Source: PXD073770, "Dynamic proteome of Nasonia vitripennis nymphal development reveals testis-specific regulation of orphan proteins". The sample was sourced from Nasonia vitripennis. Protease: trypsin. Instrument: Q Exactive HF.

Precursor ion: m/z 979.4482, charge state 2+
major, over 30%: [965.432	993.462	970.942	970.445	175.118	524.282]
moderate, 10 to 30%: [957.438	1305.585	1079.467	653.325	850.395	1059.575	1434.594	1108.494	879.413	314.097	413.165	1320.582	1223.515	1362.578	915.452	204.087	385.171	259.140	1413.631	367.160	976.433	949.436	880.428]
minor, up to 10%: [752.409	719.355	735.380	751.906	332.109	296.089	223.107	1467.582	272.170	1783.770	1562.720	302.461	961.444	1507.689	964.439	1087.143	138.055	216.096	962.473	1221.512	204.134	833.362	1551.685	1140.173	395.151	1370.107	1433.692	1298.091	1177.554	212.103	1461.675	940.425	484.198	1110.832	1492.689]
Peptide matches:
* SYQTVRDDNPEETFTR	high, 90%
Explained intensity: 63%
Bond coverage: 7 of 15
Stretches of unproven order: S1-R6, P10-E11, T13-T15
Labelled peaks:
175.118	y1
524.282	y4
653.325	y5
879.413	y7
993.462	y8
1108.494	y9
1223.515	y10
735.380	b6
850.395	b7
965.432	b8
1079.467	b9
1305.585	b11
1434.594	b12
1783.770	b15
259.140	y2-NH3
976.433	y8-NH3
1362.578	y11-NH3
1461.675	y12-NH3
1562.720	y13-NH3
833.362	b14-NH3^2
223.107	a2
970.445	prec-H2O^2
970.942	prec-NH3^2
212.103	NP internal